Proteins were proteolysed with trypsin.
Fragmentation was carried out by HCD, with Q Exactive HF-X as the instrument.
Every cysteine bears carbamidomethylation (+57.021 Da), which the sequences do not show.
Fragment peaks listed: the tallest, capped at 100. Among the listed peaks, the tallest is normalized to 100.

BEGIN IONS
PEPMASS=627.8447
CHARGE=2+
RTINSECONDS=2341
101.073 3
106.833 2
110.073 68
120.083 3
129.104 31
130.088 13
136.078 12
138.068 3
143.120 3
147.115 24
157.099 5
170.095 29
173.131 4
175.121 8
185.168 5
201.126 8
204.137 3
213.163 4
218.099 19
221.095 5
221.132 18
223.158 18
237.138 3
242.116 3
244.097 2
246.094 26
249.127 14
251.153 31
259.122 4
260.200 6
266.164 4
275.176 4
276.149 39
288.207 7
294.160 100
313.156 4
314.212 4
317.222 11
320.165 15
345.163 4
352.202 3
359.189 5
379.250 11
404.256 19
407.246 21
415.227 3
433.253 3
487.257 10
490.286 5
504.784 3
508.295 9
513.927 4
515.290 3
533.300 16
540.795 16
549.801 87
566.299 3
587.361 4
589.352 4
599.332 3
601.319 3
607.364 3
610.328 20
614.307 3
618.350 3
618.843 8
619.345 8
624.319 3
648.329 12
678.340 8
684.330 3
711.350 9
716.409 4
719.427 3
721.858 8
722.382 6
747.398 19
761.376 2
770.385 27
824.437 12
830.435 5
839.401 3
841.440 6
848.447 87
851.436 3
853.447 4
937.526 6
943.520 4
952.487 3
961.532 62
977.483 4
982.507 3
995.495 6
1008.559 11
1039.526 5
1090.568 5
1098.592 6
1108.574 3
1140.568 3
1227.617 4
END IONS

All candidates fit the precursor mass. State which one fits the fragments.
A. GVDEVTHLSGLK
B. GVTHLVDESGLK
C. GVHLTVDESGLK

The answer is GVHLTVDESGLK, option C. How many b and y ions does each candidate match? 11 for A, 17 for B and 20 for C.

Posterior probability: 0.99
Marked peaks: 294.160 is b3, 549.801 is y10²⁺, 848.447 is y8, 110.073 is imm(H), 961.532 is y9, 276.149 is b3-H2O, 251.153 is HL internal, 129.104 is a2, 147.115 is y1, 407.246 is b4, 747.398 is y7, 404.256 is y4, 223.158 is HL-CO internal, 533.300 is y5, 540.795 is y10-H2O²⁺, 130.088 is y1-NH3, 648.329 is y6, 379.250 is a4, 317.222 is y3, 508.295 is b5, 619.345 is prec-H2O²⁺ 13C, 201.126 is TV internal, 618.843 is prec-H2O²⁺, 995.495 is b10, 260.200 is y2, 1098.592 is y10, 157.099 is b2, 1090.568 is b11-H2O, 490.286 is b5-H2O, 830.435 is y8-H2O, 977.483 is b10-H2O, 943.520 is y9-H2O, 589.352 is b6-H2O, 173.131 is TV-CO internal, 266.164 is a3, 314.212 is LTV internal, 851.436 is b8, 599.332 is y11²⁺, 515.290 is y5-H2O, 237.138 is VH internal, 352.202 is HLT internal, 607.364 is b6, 1108.574 is b11
Another precursor seems to contribute: TFAIISHPDAGK (2+, m/z 628.84): 204.137 is y2, 249.127 is b2, 275.176 is y3, 320.165 is b3, 433.253 is b4, 487.257 is y5, 624.319 is y6, 711.350 is y7, 824.437 is y8, 937.526 is y9, 982.507 is b9, 1008.559 is y10